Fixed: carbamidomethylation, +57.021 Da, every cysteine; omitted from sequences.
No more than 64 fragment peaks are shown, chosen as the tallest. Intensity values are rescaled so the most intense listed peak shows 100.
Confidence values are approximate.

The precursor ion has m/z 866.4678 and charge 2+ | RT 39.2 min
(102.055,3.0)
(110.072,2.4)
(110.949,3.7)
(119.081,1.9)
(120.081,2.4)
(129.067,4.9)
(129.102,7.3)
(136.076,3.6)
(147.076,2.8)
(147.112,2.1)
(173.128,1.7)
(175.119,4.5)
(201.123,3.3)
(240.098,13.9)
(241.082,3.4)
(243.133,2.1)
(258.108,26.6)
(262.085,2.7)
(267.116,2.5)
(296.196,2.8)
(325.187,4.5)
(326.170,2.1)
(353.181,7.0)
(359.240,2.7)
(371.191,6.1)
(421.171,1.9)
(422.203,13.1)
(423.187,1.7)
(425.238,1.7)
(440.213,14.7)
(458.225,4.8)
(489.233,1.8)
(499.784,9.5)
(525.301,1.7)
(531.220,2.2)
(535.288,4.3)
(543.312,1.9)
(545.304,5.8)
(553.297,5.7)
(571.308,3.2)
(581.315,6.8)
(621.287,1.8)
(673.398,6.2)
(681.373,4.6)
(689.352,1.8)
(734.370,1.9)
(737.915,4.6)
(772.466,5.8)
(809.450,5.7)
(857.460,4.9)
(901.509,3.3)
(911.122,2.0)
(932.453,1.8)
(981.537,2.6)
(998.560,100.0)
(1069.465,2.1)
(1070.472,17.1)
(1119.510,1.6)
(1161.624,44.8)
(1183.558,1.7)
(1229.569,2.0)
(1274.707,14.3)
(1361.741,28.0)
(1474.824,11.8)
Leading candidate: EQISLYPEVKGEIAR
Probability correct: 0.99
Modified residues: none | Chemical formula: C77H126N20O25 | Precursor mass error: +0.4 ppm | Bonds covered: 11 of 14 | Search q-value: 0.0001 | Species: Homo sapiens | Measured neutral mass: 1730.921 Da
Labelled peaks: y_9+ = 998.560, y_10+ = 1161.624, y_12+ = 1361.741, b_2+ = 258.108, b_4-H2O+ = 440.213, y_11+ = 1274.707, b_2-H2O+ = 240.098, y_13+ = 1474.824, y_9++ = 499.784, b_3-H2O+ = 353.181, y_10++ = 581.315, y_6+ = 673.398, b_3+ = 371.191, y_7+ = 772.466, y_5+ = 545.304, b_5-H2O+ = 553.297, precursor-H2O++ = 857.460, b_4+ = 458.225, y_13++ = 737.915, y_12++ = 681.373, y_1+ = 175.119, immonium Y = 136.076, b_2-NH3+ = 241.082, y_8+ = 901.509, IS internal = 201.123, b_5+ = 571.308, a_1+ = 102.055, y_3+ = 359.240, y_9-NH3+ = 981.537, PEV internal = 326.170, EI internal = 243.133, a_5+ = 543.312, b_6+ = 734.370, YPEV internal = 489.233, IS-CO internal = 173.128

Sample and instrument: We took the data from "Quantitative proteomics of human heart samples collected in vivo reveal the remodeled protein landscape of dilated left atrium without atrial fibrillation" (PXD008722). The analysed material came from Homo sapiens. Sample details: material: right atrium biopsy; clinical group: mitral valve regurgitation; fraction: 8. Enzyme used for proteolysis: trypsin. Instrument: Q Exactive; fragmentation: HCD.